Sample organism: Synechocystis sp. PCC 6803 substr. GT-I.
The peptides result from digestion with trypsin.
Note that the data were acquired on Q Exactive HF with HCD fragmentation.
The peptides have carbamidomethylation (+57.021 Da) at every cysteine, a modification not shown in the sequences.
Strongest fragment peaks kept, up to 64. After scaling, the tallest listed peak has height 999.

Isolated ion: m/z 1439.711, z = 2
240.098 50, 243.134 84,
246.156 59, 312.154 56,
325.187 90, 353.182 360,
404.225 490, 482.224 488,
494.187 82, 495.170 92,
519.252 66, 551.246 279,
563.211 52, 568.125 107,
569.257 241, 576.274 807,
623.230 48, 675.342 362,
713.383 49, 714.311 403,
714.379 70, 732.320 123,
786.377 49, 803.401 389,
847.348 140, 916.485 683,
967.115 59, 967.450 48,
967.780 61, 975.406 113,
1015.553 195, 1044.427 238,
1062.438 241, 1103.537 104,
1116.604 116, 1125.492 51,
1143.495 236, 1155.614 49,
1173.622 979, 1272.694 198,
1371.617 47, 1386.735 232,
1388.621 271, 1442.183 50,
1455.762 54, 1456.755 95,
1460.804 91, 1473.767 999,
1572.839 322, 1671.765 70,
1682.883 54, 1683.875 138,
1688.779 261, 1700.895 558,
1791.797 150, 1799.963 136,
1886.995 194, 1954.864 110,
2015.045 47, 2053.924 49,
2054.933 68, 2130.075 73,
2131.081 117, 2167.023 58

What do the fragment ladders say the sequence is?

The precursor appears at m/z 1439.711 with charge 2+; its neutral mass is 2877.407 Da.

y fragments, read from the C-terminus, starting with one water and one proton (19.018):
y2 246.156: +227.138 = maybe A + R, or L/I + N, or Q + V; order not shown
y4 404.225: +158.069 = maybe A + S, or G + T; order not shown
y5 519.252: +115.027 = D
y6 576.274: +57.022 = G
y7 675.342: +99.068 = V
y8 803.401: +128.059 = Q
y9 916.485: +113.084 = L/I
y10 1015.553: +99.068 = V
y11 1116.604: +101.051 = T
y12 1173.622: +57.018 = G
y13 1272.694: +99.072 = V
y14 1386.735: +114.041 = N
y15 1473.767: +87.032 = S
y16 1572.839: +99.072 = V
y17 1700.895: +128.056 = Q
y18 1799.963: +99.068 = V
y19 1886.995: +87.032 = S
y20 2015.045: +128.050 = Q
y21 2130.075: +115.030 = D
The last y ion falls 748.34 short of MH+, which corresponds to an unread stretch

The steps fix [gap 748.34]DQSVQVSNVGTVLQVGD[gap 158.069][gap 227.138], where a mass stands for residues that they leave open. Mass does not tell L from I, so L stands for either.

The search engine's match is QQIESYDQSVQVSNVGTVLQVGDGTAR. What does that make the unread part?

- QQIESY: calculated 748.339, observed 748.34
- GT: calculated 158.069, observed 158.069
- AR: calculated 227.138, observed 227.138
Its calculated mass is 2877.410 Da, and the precursor gives 2877.407.

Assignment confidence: 0.99
Peak labels: 240.098 [b2-NH3]; 243.134 [IE internal]; 246.156 [y2]; 353.182 [b3-NH3]; 404.225 [y4]; 482.224 [b4-NH3]; 494.187 [SYDQ internal]; 495.170 [ESYD internal]; 519.252 [y5]; 569.257 [b5-NH3]; 576.274 [y6]; 675.342 [y7]; 732.320 [b6-NH3]; 786.377 [y8-NH3]; 803.401 [y8]; 847.348 [b7-NH3]; 916.485 [y9]; 975.406 [b8-NH3]; 1015.553 [y10]; 1062.438 [b9-NH3]; 1116.604 [y11]; 1155.614 [y12-H2O]; 1173.622 [y12]; 1272.694 [y13]; 1386.735 [y14]; 1388.621 [b12-NH3]; 1455.762 [y15-H2O]; 1456.755 [y15-H2O iso1]; 1473.767 [y15]; 1572.839 [y16]; 1682.883 [y17-H2O]; 1683.875 [y17-NH3]; 1688.779 [b15-NH3]; 1700.895 [y17]; 1799.963 [y18]; 1886.995 [y19]; 2015.045 [y20]; 2130.075 [y21]; 2131.081 [y21 iso1]